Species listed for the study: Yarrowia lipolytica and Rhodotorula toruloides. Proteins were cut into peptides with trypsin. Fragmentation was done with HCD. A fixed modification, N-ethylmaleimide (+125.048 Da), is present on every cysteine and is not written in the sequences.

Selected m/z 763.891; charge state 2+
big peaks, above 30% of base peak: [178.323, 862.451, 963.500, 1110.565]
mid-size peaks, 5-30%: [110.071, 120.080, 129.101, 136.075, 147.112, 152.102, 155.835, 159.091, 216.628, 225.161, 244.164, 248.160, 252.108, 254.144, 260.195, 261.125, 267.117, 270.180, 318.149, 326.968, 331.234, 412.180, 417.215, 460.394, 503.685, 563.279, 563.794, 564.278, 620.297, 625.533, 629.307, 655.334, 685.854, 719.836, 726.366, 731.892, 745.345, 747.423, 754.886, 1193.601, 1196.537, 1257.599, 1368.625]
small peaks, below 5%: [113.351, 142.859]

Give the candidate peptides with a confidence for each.
VGLM(+15.99)FTDSTLDALK (high)

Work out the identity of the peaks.
1110.565,y10
963.500,y9
862.451,y8
1257.599,y11
270.180,b3
629.307,y11++
417.215,b4
731.892,precursor-CH4SO++
147.112,y1
747.423,y7
754.886,precursor-H2O++
1193.601,y11-CH4SO
120.080,imm(F)
261.125,LM(+15.99) internal
318.149,GLM(+15.99) internal
564.278,b5
331.234,y3
129.101,a2
260.195,y2
1196.537,b11
620.297,y11-H2O++
685.854,y12++

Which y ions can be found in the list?
y1, y2, y3, y7, y8, y9, y10, y11 and y12.